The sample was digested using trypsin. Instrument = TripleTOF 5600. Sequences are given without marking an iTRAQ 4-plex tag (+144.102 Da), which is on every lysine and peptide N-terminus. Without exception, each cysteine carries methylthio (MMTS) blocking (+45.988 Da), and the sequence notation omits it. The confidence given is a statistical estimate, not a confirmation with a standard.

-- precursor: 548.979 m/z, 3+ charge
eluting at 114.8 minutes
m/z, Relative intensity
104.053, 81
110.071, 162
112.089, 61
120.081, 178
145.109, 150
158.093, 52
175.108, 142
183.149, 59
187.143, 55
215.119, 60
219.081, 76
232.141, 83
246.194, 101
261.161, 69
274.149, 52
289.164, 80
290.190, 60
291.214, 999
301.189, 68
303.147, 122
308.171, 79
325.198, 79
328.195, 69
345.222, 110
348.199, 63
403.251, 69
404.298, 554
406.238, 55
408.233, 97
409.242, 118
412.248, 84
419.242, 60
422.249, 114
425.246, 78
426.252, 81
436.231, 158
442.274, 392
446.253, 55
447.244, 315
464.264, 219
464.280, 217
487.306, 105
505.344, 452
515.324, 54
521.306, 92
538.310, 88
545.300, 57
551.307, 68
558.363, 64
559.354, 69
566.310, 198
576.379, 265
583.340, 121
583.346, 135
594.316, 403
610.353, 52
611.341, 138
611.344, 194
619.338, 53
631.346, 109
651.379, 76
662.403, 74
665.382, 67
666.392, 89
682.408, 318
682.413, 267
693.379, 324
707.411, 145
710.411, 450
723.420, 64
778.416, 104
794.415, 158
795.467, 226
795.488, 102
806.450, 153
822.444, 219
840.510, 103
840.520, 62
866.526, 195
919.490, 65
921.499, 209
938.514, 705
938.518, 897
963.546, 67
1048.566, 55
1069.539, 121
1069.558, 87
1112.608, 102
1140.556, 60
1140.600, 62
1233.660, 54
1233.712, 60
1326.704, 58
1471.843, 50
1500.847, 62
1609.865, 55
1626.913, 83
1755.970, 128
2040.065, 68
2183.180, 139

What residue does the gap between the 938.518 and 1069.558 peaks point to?
Measured gap 131.040 versus residue mass 131.040: a match to methionine (M).

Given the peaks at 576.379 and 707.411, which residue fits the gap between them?
The gap amounts to 131.032; the matching residue is methionine (M) at residue mass 131.040.

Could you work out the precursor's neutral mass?
Neutral mass = 3 × (m/z − 1.00728) = 1643.915 Da.

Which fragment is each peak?
* 291.214 = y1
* 404.298 = y2
* 505.344 = y3
* 576.379 = y4
* 707.411 = y5
* 822.444 = y6
* 308.171 = b1
* 464.280 = b2
* 611.344 = b3
* 710.411 = b4
* 412.248 = b5++
* 938.518 = b6
* 1069.558 = b7
* 1140.600 = b8
* 558.363 = y4-H2O
* 559.354 = y4-NH3
* 447.244 = b2-NH3
* 594.316 = b3-NH3
* 693.379 = b4-NH3
* 403.251 = b5-H2O++
* 921.499 = b6-NH3
* 583.346 = a3
* 682.413 = a4
* 104.053 = imm(M)
* 120.081 = imm(F)
* 145.109 = intact tag

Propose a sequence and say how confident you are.
YRFVIDMATLK (0.99)

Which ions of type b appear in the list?
b1, b2, b3, b4, b5, b6, b7 and b8.